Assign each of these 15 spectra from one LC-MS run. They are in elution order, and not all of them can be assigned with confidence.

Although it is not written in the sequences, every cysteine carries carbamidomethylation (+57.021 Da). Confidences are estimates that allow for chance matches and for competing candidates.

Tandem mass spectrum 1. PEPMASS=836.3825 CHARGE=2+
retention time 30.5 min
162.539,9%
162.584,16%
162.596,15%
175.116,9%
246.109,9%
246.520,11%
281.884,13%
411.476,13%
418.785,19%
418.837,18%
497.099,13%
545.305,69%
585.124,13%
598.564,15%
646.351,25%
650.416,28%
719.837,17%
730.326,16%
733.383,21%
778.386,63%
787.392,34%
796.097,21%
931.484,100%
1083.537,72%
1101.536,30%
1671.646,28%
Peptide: TGSVQTS(+79.97)PTSTPVSSR
Assignment confidence: leaning, 70%
Other candidates: TGSVQT(+79.97)SPTSTPVSSR [doubtful, 20%]
These differ only in where the modification sits.
From protein: Regulating synaptic membrane exocytosis protein 2 isoform X1 (LOC113068294, A0A6P6MJ62) | Measured neutral mass: 1670.750 Da
Annotated peaks, assuming the first: 246.109 b3; 545.305 y5; 646.351 y6; 733.383 y7; 787.392 precursor-H3PO4++; 931.484 y9

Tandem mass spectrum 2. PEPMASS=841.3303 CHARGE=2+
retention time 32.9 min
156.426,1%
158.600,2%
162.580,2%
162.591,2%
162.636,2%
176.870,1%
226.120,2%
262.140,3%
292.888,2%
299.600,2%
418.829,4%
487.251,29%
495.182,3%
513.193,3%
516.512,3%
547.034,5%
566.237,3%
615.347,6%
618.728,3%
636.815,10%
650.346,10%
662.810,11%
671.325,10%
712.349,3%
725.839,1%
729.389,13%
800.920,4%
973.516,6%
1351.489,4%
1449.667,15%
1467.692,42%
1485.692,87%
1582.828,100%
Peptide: S(+79.97)GSST(+79.97)EMLNKPQDK
Assignment confidence: doubtful, 25%
Other candidates: S(+79.97)GSS(+79.97)TEMLNKPQDK [doubtful, 25%]; SGS(+79.97)S(+79.97)TEMLNKPQDK [doubtful, 20%]; SGS(+79.97)ST(+79.97)EMLNKPQDK [doubtful, 15%]
These differ only in where the modification sits.
From protein: Nectin cell adhesion molecule 3 (LOC113062588, A0A6P6LUX4) | Measured neutral mass: 1680.646 Da
Annotated peaks, assuming the first: 262.140 y2; 487.251 y4; 615.347 y5; 636.815 y11-H3PO4++; 729.389 y6; 973.516 y8

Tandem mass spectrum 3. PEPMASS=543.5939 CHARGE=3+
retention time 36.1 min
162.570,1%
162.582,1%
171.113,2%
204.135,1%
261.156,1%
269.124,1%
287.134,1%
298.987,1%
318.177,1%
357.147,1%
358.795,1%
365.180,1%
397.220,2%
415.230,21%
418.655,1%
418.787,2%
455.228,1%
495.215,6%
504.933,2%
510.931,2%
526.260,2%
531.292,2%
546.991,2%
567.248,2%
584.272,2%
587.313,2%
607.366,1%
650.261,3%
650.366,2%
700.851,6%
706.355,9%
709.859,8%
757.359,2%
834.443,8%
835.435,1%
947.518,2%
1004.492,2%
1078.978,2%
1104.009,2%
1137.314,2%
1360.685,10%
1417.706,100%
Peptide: IGS(+79.97)TENIKYQPGGGK
Assignment confidence: leaning, 65%
Other candidates: IGST(+79.97)ENIKYQPGGGK [doubtful, 35%]
These differ only in where the modification sits.
Measured neutral mass: 1627.760 Da
Annotated peaks, assuming the first: 171.113 b2; 204.135 y2; 261.156 y3; 269.124 int(PGGG); 318.177 y4; 415.230 y5; 510.931 precursor-H3PO4+++; 526.260 y6-NH3; 531.292 y10++; 584.272 b6-H3PO4; 706.355 y7; 834.443 y8; 1360.685 y13-H3PO4; 1417.706 y14-H3PO4

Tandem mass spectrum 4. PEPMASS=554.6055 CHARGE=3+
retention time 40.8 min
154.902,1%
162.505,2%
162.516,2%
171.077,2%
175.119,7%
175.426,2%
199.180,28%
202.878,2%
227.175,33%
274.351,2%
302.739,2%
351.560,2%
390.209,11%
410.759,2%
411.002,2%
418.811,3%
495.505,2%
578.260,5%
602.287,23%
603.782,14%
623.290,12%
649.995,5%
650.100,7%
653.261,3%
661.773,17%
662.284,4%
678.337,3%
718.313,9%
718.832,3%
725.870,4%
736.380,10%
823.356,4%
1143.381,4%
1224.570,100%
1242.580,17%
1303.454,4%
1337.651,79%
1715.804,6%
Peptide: ILIPERGNS(+79.97)PDNTR
Assignment confidence: fairly confident, 90%
Molecular formula: C66H113N22O26P | From protein: Phospholipid phosphatase-related protein type 3 (LOC113093827, A0A6P6P361) | Measured neutral mass: 1660.795 Da
Annotated peaks: 175.119 y1; 199.180 a2; 227.175 b2; 390.209 y3; 602.287 y5; 653.261 y11-NH3++; 661.773 y11++; 718.313 y12++; 725.870 y13-H3PO4++; 1224.570 y11-H3PO4; 1337.651 y12-H3PO4

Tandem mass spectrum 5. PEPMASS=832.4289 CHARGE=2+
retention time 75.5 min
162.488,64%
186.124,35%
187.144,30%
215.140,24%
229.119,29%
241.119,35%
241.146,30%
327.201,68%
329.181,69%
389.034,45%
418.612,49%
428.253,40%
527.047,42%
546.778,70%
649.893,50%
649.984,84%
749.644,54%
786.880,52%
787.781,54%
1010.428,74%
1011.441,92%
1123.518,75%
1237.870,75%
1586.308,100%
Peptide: TLNVLINNAGCM(+15.99)VTK
Assignment confidence: fairly confident, 90%
Molecular formula: C69H122N20O23S2 | Measured neutral mass: 1662.843 Da
Annotated peaks: 187.144 a2; 215.140 b2; 327.201 int(LNV); 329.181 b3; 428.253 b4; 1010.428 y9; 1123.518 y10

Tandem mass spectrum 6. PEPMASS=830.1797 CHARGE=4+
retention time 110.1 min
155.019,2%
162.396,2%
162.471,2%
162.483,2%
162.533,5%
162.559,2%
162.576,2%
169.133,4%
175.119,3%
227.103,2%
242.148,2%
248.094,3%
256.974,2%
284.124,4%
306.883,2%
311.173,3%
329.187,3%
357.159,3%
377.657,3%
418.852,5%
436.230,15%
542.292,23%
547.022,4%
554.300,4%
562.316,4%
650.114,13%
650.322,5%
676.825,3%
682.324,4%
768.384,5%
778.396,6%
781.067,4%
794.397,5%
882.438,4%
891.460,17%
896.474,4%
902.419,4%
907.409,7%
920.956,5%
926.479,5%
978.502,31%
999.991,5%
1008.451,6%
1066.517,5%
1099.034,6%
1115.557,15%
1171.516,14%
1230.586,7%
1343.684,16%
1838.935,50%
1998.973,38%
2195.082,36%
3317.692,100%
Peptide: KLQGDPEKINPVCPADLVIDHSIQVDFNR
Assignment confidence: confident, 99%
Molecular formula: C145H233N41O46S | From protein: Cytoplasmic aconitate hydratase (aco1, A0A6P6KIP2) | Measured neutral mass: 3316.690 Da
Annotated peaks: 175.119 y1; 227.103 int(PE); 242.148 int(LQ); 284.124 int(PAD); 311.173 b6-H2O++; 357.159 int(PVC); 436.230 y3; 542.292 b5; 562.316 b10++; 650.322 y5; 768.384 b7; 778.396 y6; 891.460 y7; 896.474 b8; 978.502 y8; 999.991 y17++; 1115.557 y9; 1230.586 y10; 1343.684 y11; 1838.935 y16; 1998.973 y17; 2195.082 y19; 3317.692 precursor

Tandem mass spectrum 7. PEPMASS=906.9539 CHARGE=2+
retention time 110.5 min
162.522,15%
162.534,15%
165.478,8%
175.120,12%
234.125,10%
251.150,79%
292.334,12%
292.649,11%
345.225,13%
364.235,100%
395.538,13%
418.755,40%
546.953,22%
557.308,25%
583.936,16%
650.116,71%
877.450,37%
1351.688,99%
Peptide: IHLPLTYPPGS(+79.97)PDLGR
Assignment confidence: fairly confident, 85%
Molecular formula: C80H126N21O25P | Measured neutral mass: 1811.893 Da
Annotated peaks: 175.120 y1; 251.150 b2; 345.225 y3; 364.235 b3; 557.308 y5; 877.450 y9-H3PO4; 1351.688 y13-H3PO4

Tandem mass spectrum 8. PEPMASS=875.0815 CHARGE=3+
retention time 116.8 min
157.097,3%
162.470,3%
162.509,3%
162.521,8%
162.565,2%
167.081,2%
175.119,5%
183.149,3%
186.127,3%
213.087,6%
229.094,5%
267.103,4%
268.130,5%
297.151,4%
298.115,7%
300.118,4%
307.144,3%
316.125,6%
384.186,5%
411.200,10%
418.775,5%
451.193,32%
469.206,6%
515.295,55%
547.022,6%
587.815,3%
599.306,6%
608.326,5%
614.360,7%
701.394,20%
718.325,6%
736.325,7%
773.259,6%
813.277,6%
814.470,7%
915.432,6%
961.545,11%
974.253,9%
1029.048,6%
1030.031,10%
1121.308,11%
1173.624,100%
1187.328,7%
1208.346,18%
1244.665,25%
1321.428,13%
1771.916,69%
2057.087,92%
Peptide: SGPS(+79.97)SAPSTPLSTEAPDFLSVPKDR
Assignment confidence: doubtful, 30%
Other candidates: S(+79.97)GPSSAPSTPLSTEAPDFLSVPKDR [doubtful, 30%]; SGPSS(+79.97)APSTPLSTEAPDFLSVPKDR [doubtful, 25%]
These differ only in where the modification sits.
From protein: Cytoplasmic phosphatidylinositol transfer protein 1 (LOC113054500, A0A6P6KU96) | Measured neutral mass: 2622.223 Da
Annotated peaks, assuming the first: 175.119 y1; 213.087 int(PD); 469.206 b6-H3PO4; 515.295 y4; 599.306 int(PLSTEA); 614.360 y5; 701.394 y6; 814.470 y7; 961.545 y8; 1029.048 y19++; 1173.624 y10; 1244.665 y11; 1771.916 y16; 2057.087 y19

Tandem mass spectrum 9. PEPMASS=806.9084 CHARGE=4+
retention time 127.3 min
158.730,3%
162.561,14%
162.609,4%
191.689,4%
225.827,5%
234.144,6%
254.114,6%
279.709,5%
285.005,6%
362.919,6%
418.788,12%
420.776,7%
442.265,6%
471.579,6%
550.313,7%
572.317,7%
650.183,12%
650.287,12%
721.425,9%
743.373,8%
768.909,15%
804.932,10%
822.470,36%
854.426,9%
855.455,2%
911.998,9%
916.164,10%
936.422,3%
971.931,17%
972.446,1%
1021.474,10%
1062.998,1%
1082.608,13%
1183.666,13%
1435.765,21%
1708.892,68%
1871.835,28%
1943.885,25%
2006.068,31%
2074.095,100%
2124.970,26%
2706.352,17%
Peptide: SRQELEQHSVDTASTSDAVTFITYVQALK
Assignment confidence: fairly confident, 90%
Molecular formula: C139H222N38O50 | From protein: Cytoplasmic dynein 1 heavy chain 1 (LOC113098458, A0A6P6PDZ4) | Measured neutral mass: 3223.604 Da
Annotated peaks: 442.265 y4-NH3; 721.425 y6; 743.373 b6; 822.470 y7; 936.422 b17++; 971.931 b18++; 1021.474 b19++; 1062.998 b20-H2O++; 1082.608 y9; 1183.666 y10; 1871.835 b17; 2124.970 b20-H2O; 2706.352 y25-H2O

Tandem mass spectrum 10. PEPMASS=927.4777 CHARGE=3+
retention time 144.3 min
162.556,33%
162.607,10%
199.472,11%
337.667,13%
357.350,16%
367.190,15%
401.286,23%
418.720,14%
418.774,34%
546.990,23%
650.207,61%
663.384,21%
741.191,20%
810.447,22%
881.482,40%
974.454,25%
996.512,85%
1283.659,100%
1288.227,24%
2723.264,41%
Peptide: LKENLGEGAKNDEVSSLDAFFDLIR
Assignment confidence: fairly confident, 90%
Molecular formula: C122H194N32O42 | From protein: Amino acid transporter (eaat2b, B5QTB6) | Measured neutral mass: 2779.411 Da
Annotated peaks: 401.286 y3; 663.384 y5; 810.447 y6; 881.482 y7; 996.512 y8; 1283.659 y11

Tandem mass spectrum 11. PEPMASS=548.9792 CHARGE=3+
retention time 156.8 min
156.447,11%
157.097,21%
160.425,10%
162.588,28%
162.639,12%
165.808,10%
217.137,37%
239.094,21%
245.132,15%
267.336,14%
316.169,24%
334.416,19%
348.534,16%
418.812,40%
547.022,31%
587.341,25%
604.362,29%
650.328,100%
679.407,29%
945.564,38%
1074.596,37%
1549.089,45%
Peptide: GVMLAVEEVISELKK
Assignment confidence: fairly confident, 90%
Molecular formula: C73H129N17O23S | Measured neutral mass: 1643.916 Da
Annotated peaks: 157.097 b2; 316.169 int(MLA); 587.341 y10++; 604.362 y5; 679.407 y12++; 945.564 y8; 1074.596 y9

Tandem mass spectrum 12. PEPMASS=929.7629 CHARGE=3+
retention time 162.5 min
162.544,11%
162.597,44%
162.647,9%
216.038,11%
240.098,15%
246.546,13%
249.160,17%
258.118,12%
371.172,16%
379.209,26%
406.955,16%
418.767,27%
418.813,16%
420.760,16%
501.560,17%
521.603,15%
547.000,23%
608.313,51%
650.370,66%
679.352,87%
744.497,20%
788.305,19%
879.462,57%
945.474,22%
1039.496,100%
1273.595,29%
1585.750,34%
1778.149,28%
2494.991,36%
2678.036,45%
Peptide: IYIDS(+79.97)PTNTSISAASFCSLATQGFR
Assignment confidence: tentative, 40%
Other candidates: IY(+79.97)IDSPTNTSISAASFCSLATQGFR [doubtful, 20%]; IYIDSPTNTSIS(+79.97)AASFCSLATQGFR [doubtful, 10%]; IYIDSPTNTS(+79.97)ISAASFCSLATQGFR [doubtful, 5%]
These differ only in where the modification sits.
Measured neutral mass: 2786.267 Da
Annotated peaks, assuming the first: 249.160 a2; 379.209 y3; 608.313 y5; 679.352 y6; 879.462 y8; 1039.496 y9; 1273.595 y11

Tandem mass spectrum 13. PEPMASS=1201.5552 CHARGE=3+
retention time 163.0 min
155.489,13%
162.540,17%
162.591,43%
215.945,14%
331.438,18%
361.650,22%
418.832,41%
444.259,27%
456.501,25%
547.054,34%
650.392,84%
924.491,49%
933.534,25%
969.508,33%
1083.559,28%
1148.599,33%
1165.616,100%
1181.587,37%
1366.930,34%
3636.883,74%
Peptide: KAPFPGPTGAPGS(+79.97)PGTTQCGPFSCPVFTQLFEGK
Assignment confidence: tentative, 40%
Other candidates: KAPFPGPTGAPGSPGTTQCGPFS(+79.97)CPVFTQLFEGK [doubtful, 10%]
These differ only in where the modification sits.
Measured neutral mass: 3601.644 Da
Annotated peaks, assuming the first: 444.259 b4; 924.491 b10; 969.508 y8; 1148.599 y10-NH3; 1165.616 y10

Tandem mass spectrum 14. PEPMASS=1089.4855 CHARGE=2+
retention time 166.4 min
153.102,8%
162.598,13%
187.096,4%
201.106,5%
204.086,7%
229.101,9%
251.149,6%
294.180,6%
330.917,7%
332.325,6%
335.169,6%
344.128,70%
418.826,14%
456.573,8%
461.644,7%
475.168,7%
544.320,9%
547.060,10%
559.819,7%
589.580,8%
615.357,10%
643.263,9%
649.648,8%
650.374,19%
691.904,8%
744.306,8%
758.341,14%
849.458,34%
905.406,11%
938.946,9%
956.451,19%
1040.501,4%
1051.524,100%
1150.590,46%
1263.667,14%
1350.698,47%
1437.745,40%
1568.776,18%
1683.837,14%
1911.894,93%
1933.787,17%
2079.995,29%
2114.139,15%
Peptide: S(+79.97)VPMDMSSLVSDSFAHLFK
Assignment confidence: confident, 99%
Molecular formula: C93H145N22O32PS2 | From protein: Microtubule-associated protein (LOC113053035, A0A6P6KM76) | Measured neutral mass: 2176.956 Da
Annotated peaks: 201.106 int(PM-CO); 229.101 int(PM); 251.149 int(HL); 294.180 y2; 344.128 int(PMD); 475.168 int(PMDM); 544.320 y4; 615.357 y5; 643.263 b6-H3PO4; 849.458 y7; 956.451 y17++; 1040.501 precursor-H3PO4++; 1051.524 y9; 1150.590 y10; 1263.667 y11; 1350.698 y12; 1437.745 y13; 1568.776 y14; 1911.894 y17

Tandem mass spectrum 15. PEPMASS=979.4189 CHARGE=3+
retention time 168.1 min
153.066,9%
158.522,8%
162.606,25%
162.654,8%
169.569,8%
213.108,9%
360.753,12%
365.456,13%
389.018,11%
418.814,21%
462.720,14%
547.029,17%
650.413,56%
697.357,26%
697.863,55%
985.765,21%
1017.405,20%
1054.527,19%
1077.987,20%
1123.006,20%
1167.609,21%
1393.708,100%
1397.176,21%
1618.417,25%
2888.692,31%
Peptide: (-17.03)-QTST(+79.97)PNAS(+79.97)DLEQQPEINVEEWLHK
Assignment confidence: doubtful, 30%
Other candidates: (-17.03)-QTS(+79.97)TPNAS(+79.97)DLEQQPEINVEEWLHK [doubtful, 10%]; (-17.03)-QT(+79.97)STPNAS(+79.97)DLEQQPEINVEEWLHK [doubtful, 5%]
These differ only in where the modification sits.
Measured neutral mass: 2935.235 Da
Annotated peaks, assuming the first: 697.357 y11++; 1054.527 y8; 1123.006 y18++; 1167.609 y9; 1393.708 y11

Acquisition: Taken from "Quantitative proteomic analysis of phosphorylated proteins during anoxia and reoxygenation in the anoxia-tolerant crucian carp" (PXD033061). Species of origin: Carassius carassius. Sample conditions: material: brain; extract: phosphopeptides (TiO2 enrichment). The proteins had been digested by trypsin. Data acquired on Q Exactive.